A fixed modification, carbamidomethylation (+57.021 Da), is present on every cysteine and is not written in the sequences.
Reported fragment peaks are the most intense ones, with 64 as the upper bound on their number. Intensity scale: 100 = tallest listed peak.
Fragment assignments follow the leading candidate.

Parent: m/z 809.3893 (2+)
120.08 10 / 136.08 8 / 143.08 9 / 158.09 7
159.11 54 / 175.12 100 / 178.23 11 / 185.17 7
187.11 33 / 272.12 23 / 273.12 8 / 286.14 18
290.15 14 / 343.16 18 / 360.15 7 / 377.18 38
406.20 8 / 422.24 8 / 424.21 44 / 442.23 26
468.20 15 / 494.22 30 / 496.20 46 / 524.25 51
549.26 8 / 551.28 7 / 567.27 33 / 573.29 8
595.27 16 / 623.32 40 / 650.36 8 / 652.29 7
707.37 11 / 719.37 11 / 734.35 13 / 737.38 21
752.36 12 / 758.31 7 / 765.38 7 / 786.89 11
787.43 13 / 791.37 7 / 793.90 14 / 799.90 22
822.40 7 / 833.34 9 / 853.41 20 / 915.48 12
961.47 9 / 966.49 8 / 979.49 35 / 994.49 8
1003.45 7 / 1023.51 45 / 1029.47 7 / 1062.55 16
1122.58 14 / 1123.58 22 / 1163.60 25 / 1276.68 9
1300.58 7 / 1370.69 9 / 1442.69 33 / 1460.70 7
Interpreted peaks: 175.12 y1 +R, 290.15 y2 +D, 377.18 y3 +S, 524.25 y4 +F, 623.32 y5 +V, 752.36 y6 +E, 853.41 y7 +T, 966.49 y8 +I, 1023.51 y9 +G, 1122.58 y10 +V, 187.11 b2 +SV, 496.20 b5 +LGD[+23.9581], 595.27 b6 +V, 652.29 b7 +G, 158.09 y1-17, 273.12 y2-17, 360.15 y3-17, 734.35 y6-18, 1300.58 y12-18, 159.11 a2, 468.20 a5, 567.27 a6, 120.08 immonium F
Peptide: SVLGDVGITEVFSDR and an aluminium ion in place of three protons (+23.958 Da), position not fixed by the fragments
Conf.: high, 90%
Protein: Alpha-1-antiproteinase (SERPINA1, P34955) | Location: 323-337 | Protein's organism: Bos taurus

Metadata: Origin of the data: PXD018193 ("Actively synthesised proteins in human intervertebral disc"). Sample: Homo sapiens. Sample details: material: nucleus pulposus; clinical group: adolescent idiopathic scoliosis (young, non-degenerated); treatment: ex vivo explant culture with heavy arginine and lysine in hypoxia (1% oxygen); time: 7 days; medium: arginine- and lysine-free alpha-MEM with 10% dialysed FBS, Arg6 and Lys4. The protease here was trypsin. Spectra from Orbitrap Fusion Lumos, fragmentation method HCD.